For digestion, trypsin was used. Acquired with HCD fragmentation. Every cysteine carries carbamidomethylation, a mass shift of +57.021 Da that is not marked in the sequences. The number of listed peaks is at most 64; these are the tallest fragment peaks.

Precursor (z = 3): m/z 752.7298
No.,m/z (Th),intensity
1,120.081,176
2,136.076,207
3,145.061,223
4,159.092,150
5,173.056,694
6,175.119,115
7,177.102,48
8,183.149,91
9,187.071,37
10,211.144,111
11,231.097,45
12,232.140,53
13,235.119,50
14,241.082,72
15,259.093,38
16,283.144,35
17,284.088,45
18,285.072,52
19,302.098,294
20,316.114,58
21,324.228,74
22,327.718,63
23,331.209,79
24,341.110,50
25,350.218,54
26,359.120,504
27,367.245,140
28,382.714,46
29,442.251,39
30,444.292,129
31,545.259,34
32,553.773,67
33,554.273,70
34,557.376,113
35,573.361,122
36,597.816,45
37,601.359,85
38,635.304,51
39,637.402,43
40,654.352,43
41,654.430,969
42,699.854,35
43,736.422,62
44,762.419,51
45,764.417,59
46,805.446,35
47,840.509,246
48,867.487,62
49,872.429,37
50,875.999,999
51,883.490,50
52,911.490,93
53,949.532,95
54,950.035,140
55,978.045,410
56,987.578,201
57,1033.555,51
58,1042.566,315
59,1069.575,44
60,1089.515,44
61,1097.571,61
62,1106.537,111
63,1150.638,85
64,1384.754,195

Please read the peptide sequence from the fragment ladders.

Taking the precursor at m/z 752.7298 with its charge of 3+, we get a neutral mass of 2255.168 Da.

y series, read from the C-terminus, starting from water plus a proton (19.018):
y1 175.119: +156.101 = R
y2 232.140: +57.021 = G
y3 331.209: +99.069 = V
y4 444.292: +113.083 = L/I
y5 557.376: +113.084 = L/I
y6 654.430: +97.054 = P
y7 840.509: +186.079 = W
y8 987.578: +147.069 = F
y9 1150.638: +163.060 = Y
y11 1384.754: +234.116 = a gap that could be A + Y, or F + S, or H + P
From the last y ion to the whole peptide (MH+): 871.42 = residues left unassigned

With a proton (1.007) as the starting point, the b ladder from the N-terminus reads:
b? 173.056: +172.049 = a gap that could be D + G
b? 302.098: +129.042 = E
b? 359.120: +57.022 = G
b? 872.429: +513.309 = residues left unassigned
b? 1106.537: +234.108 = a gap that could be A + Y, or F + S, or H + P

Result: [172.049 Da]EG[513.309 Da][234.108 Da]YFWPLLVGR, incomplete where a mass is shown. Each L may be isoleucine.

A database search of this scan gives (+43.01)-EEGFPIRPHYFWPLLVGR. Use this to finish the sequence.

172.049: (+43.01)-E, 172.048 by calculation
513.309: FPIR, 513.306 by calculation
234.108: PH, 234.112 by calculation
Its calculated mass is 2255.164 Da, and the precursor gives 2255.168.

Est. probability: 99%
Assignments: 120.08 is F immonium, 136.08 is Y immonium, 145.06 is a1, 159.09 is W immonium, 173.06 is b1, 175.12 is y1, 183.15 is int. PI-CO, 187.07 is int. EG, 211.14 is int. PI, 232.14 is y2, 235.12 is int. PH, 284.09 is b2-H2O, 302.10 is b2, 324.23 is int. PLL, 327.72 is y6^2+, 331.21 is y3, 341.11 is b3-H2O, 359.12 is b3, 367.25 is int. PIR, 444.29 is y4, 545.26 is b9-NH3^2+, 553.77 is b9^2+, 554.27 is b9^2+ isotope, 557.38 is y5, 601.36 is int. PIRPH, 635.30 is b10^2+, 637.40 is y6-NH3, 654.43 is y6, 762.42 is y12-NH3^2+, 764.42 is int. PIRPHY, 840.51 is y7, 867.49 is y14-NH3^2+, 872.43 is b7, 876.00 is y14^2+, 949.53 is y15^2+, 950.04 is y15^2+ isotope, 978.05 is y16^2+, 987.58 is y8, 1033.56 is y17-H2O^2+, 1042.57 is y17^2+, 1089.52 is b9-NH3, 1106.54 is b9, 1150.64 is y9, 1384.75 is y11